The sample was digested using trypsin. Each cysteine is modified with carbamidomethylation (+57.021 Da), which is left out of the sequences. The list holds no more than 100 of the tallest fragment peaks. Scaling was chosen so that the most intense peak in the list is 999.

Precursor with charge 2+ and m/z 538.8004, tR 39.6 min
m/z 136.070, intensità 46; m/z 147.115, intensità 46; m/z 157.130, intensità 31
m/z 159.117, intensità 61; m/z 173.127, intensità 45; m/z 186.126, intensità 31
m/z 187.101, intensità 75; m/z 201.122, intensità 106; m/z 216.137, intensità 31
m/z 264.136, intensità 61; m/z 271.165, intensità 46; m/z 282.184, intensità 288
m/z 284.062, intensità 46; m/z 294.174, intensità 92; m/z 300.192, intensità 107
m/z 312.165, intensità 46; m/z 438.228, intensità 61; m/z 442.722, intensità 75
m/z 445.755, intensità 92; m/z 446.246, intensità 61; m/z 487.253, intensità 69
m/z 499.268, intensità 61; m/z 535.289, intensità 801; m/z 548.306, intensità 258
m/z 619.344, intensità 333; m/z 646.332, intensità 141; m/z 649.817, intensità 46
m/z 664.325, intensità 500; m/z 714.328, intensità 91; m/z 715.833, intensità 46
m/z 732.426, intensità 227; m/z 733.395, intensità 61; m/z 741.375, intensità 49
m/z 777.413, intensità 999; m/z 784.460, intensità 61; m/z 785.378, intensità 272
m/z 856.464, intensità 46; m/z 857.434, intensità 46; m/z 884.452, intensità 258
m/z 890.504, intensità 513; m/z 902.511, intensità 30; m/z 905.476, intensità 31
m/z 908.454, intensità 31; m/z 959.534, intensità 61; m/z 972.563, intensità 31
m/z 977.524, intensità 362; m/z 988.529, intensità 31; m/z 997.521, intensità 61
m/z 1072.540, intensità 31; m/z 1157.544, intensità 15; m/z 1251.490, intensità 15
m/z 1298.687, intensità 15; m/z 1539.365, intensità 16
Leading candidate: VSIIEPGSFK
Chance of being right: 99%
Mods: none
Calculated mass: 1075.5914 Da
Precursor error: -4.7 ppm
Explained intensity: 58%
Cleavages seen: 7 of 9
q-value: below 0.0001
Neutral mass: 1075.586 Da
Assigned peaks:
147.115: y1
438.228: y4
535.289: y5
664.325: y6
777.413: y7
890.504: y8
445.755: y8 2+
977.524: y9
300.192: b3
646.332: y6-H2O
959.534: y9-H2O
282.184: b3-H2O
173.127: internal SI-CO
201.122: internal SI